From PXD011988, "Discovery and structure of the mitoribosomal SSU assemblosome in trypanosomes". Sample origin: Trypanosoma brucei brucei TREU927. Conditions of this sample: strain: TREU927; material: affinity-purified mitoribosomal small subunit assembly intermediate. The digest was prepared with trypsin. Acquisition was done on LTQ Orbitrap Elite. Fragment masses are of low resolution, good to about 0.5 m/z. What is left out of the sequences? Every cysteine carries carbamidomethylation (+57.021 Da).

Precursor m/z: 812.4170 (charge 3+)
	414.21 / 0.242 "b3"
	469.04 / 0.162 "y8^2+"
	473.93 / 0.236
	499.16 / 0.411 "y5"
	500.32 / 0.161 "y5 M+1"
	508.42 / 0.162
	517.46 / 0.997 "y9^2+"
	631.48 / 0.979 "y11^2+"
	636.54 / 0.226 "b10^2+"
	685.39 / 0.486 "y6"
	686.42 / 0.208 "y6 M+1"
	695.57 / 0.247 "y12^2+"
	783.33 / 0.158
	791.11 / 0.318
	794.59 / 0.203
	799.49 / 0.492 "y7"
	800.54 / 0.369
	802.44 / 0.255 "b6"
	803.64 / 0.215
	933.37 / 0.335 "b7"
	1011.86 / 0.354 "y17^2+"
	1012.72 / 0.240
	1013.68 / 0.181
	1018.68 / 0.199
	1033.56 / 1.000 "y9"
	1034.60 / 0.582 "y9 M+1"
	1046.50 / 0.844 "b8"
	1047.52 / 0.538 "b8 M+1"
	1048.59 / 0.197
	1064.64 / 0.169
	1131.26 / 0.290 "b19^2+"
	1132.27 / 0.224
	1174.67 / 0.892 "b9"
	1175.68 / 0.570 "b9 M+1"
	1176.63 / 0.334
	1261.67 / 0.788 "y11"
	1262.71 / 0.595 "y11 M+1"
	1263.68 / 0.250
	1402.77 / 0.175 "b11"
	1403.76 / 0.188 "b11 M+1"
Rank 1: AWRPYQMLKPMPHNWGPAVR
How sure: high, 99%
Monoisotopic mass: 2434.2303 Da | Precursor error: -0.5 ppm | Share of listed intensity explained: 78% | Bonds covered: 12 of 19 | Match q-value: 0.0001 | From protein: Uncharacterized protein (Tb10.61.0460, Q387T1) | Location: 201-220 | Protein's organism: Trypanosoma brucei